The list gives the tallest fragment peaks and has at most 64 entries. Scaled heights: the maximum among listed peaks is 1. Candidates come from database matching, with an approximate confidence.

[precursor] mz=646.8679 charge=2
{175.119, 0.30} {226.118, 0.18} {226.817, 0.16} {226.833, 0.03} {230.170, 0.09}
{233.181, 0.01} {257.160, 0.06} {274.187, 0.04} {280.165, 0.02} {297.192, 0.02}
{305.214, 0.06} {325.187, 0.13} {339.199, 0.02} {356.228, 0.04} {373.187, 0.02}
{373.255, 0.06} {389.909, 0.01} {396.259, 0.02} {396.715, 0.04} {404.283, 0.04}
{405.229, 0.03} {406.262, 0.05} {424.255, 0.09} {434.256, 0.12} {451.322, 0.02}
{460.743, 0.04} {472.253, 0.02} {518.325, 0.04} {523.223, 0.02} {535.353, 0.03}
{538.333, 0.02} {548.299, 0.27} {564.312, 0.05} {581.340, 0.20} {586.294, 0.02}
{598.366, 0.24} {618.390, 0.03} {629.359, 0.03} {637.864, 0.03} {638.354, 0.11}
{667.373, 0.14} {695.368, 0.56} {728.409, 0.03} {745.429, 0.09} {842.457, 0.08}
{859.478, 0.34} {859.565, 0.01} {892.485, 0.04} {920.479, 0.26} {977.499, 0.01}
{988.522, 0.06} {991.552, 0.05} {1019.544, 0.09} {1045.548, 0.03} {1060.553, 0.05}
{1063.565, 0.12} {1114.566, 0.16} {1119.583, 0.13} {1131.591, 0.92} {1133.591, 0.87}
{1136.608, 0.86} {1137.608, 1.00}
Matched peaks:
| m/z | ion |
|---|---|
| 695.368 | b_3 |
| 859.478 | y_7 |
| 175.119 | y_1 |
| 548.299 | b_2 |
| 920.479 | b_5 |
| 598.366 | y_5 |
| 581.340 | y_5-NH3 |
| 667.373 | a_3 |
| 325.187 | PQV internal |
| 434.256 | b_1 |
| 638.354 | parent-NH3++ |
| 1019.544 | b_6 |
| 745.429 | y_6 |
| 424.255 | PQVV internal |
| 842.457 | y_7-NH3 |
| 257.160 | y_2-NH3 |
| 373.255 | y_3 |
| 305.214 | intact tag |
| 991.552 | a_6 |
| 406.262 | a_1 |
| 356.228 | y_3-NH3 |
| 274.187 | y_2 |
| 892.485 | a_5 |
| 728.409 | y_6-NH3 |
| 637.864 | parent-H2O++ |
| 472.253 | FPQV internal |
| 373.187 | FPQ internal |
Suggested sequence: (tmtpro)-ENFPQVVR (99%)
PTMs: a TMTpro tag on the N-terminus
Monoisotopic mass: 1291.7209 Da
Precursor error: +0.2 ppm
Share of listed intensity explained: 40%
Cleavages seen: 6 of 7
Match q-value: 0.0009
Source protein: Penicillin-binding protein (Bd2460, Q6MKD9)
Species: Bdellovibrio bacteriovorus
Neutral mass: 1291.721 Da

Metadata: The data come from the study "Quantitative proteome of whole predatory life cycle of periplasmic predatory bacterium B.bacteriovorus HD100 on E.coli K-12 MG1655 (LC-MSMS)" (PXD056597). Taxon: Bdellovibrio bacteriovorus HD100. The sample: strain: HD100 and K-12 MG1655; material: cell pellet; genotype: wild type; medium: Ca/HEPES buffer. The proteins were cleaved with trypsin. Source instrument: Orbitrap Fusion Lumos.